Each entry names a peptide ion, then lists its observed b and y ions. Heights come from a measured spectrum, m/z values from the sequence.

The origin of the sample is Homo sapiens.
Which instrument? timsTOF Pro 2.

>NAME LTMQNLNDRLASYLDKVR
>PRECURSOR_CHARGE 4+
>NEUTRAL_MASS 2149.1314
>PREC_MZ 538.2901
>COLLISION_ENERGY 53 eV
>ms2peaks
1. (274.187,100) "y2"
2. (402.282,61) "y3"
3. (880.489,37) "y7"
4. (951.526,37) "y8"
5. (175.119,37) "y1"
6. (838.958,33) "y14(2+)"
7. (517.309,32) "y4"
8. (610.859,32) "y10(2+)"
9. (630.393,32) "y5"
10. (346.180,31) "b3"
11. (781.936,31) "y13(2+)"
12. (1064.610,27) "y9"
13. (397.232,25) "y6(2+)"
14. (725.394,23) "y12(2+)"
15. (793.457,22) "y6"
16. (668.373,20) "y11(2+)"
17. (1357.689,19) "b12"
18. (902.987,17) "y15(2+)"

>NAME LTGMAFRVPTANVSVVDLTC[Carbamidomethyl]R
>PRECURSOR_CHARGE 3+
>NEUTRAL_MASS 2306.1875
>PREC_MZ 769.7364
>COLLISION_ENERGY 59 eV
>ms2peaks
1. (949.477,100) "y8"
2. (763.377,97) "y6"
3. (549.281,87) "y4"
4. (664.308,58) "y5"
5. (862.445,51) "y7"
6. (1358.725,33) "b13"
7. (537.792,29) "b10(2+)"
8. (679.866,29) "b13(2+)"
9. (475.242,28) "y8(2+)"
10. (953.004,28) "y17(2+)"
11. (436.197,27) "y3"
12. (1259.656,26) "b12"
13. (474.238,26) "b5"
14. (843.951,24) "y15(2+)"
15. (917.486,21) "y16(2+)"
16. (723.382,21) "b14(2+)"
17. (275.144,19) "y4(2+)"
18. (630.332,19) "b12(2+)"
19. (879.964,19) "b17(2+)"
20. (1047.035,19) "y19(2+)"
21. (1097.559,18) "y20(2+)"
22. (272.160,18) "b3"
23. (716.367,18) "y13(2+)"
24. (1067.045,17) "b20(2+)"
25. (573.310,16) "b11(2+)"
26. (389.207,16) "b7(2+)"
27. (1018.524,16) "y18(2+)"
28. (777.408,15) "b7"
29. (617.316,15) "y11(2+)"
30. (335.150,14) "y2"
31. (1074.576,14) "b10"
32. (1233.626,12) "y11"
33. (403.201,11) "b4"
34. (621.307,9) "b6"
35. (215.139,8) "b2"
36. (876.476,7) "b8"
37. (1145.614,4) "b11"
38. (1048.546,3) "y9"
39. (1162.589,3) "y10"
40. (1445.757,3) "b14"

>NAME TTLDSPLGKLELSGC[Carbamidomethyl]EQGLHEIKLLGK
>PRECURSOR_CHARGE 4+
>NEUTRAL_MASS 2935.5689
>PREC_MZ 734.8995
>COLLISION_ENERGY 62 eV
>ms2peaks
1. (317.218,100) "y3"
2. (800.524,55) "y7"
3. (834.941,55) "y15(2+)"
4. (937.583,54) "y8"
5. (1012.546,34) "y18(2+)"
6. (558.397,33) "y5"
7. (430.302,31) "y4"
8. (1105.104,30) "y20(2+)"
9. (204.134,30) "y2"
10. (203.103,29) "b2"
11. (671.481,27) "y6"
12. (518.246,25) "b5"
13. (791.424,25) "y14(2+)"
14. (1364.790,25) "y12"
15. (431.214,23) "b4"
16. (891.483,21) "y16(2+)"
17. (678.374,21) "b13(2+)"
18. (785.404,20) "b8"
19. (913.499,20) "b9"
20. (469.295,18) "y8(2+)"
21. (956.004,17) "y17(2+)"
22. (1076.593,17) "y19(2+)"
23. (1235.747,17) "y11"
24. (316.187,15) "b3"
25. (1026.583,15) "b10"
26. (1133.555,14) "b21(2+)"
27. (1268.710,13) "b12"
28. (1581.842,11) "y14"
29. (1161.646,10) "y21(2+)"
30. (1668.874,9) "y15"
31. (1107.688,8) "y10"
32. (1155.626,7) "b11"
33. (1050.667,4) "y9"

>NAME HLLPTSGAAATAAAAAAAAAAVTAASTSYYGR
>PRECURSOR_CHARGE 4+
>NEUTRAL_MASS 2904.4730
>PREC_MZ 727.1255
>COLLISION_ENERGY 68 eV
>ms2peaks
1. (353.698,100) "b7(2+)"
2. (389.216,57) "b8(2+)"
3. (364.234,56) "b3"
4. (777.425,48) "b8"
5. (1317.643,48) "y13"
6. (1076.501,46) "y10"
7. (395.204,39) "y3"
8. (617.333,39) "b14(2+)"
9. (904.416,34) "y8"
10. (1304.696,34) "b15"
11. (649.367,32) "b6"
12. (1091.584,32) "b12"
13. (1246.606,30) "y12"
14. (919.500,30) "b10"
15. (558.267,22) "y4"
16. (833.379,20) "y7"
17. (975.453,19) "y9"
18. (848.462,17) "b9"
19. (645.299,6) "y5"
20. (706.388,6) "b7"

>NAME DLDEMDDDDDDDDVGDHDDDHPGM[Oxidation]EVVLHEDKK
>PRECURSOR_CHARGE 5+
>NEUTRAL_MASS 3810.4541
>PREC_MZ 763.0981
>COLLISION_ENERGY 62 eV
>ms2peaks
1. (344.145,100) "b3"
2. (275.208,63) "y2"
3. (699.358,45) "y12(2+)"
4. (519.277,44) "y4"
5. (1008.958,36) "y17(2+)"
6. (229.118,34) "b2"
7. (390.235,30) "y3"
8. (1094.982,30) "y19(2+)"
9. (473.188,30) "b4"
10. (967.557,28) "y8"
11. (656.336,27) "y5"
12. (825.401,19) "y14(2+)"
13. (769.420,17) "y6"
14. (767.888,16) "y13(2+)"
15. (650.832,16) "y11(2+)"
16. (1144.516,16) "y20(2+)"
17. (940.428,16) "y16(2+)"
18. (1243.635,16) "y10"
19. (1409.417,15) "b12"
20. (949.309,15) "b8"
21. (719.255,14) "b6"
22. (868.489,13) "y7"
23. (1317.056,13) "y23(2+)"
24. (1879.849,13) "y16"
25. (1294.390,12) "b11"
26. (1096.600,12) "y9"
27. (882.915,11) "y15(2+)"
28. (834.282,10) "b7"
29. (1179.363,7) "b10"
30. (1064.336,6) "b9"
31. (1764.822,6) "y15"
32. (1397.709,6) "y12"
33. (1680.534,3) "b15"
34. (1300.657,2) "y11"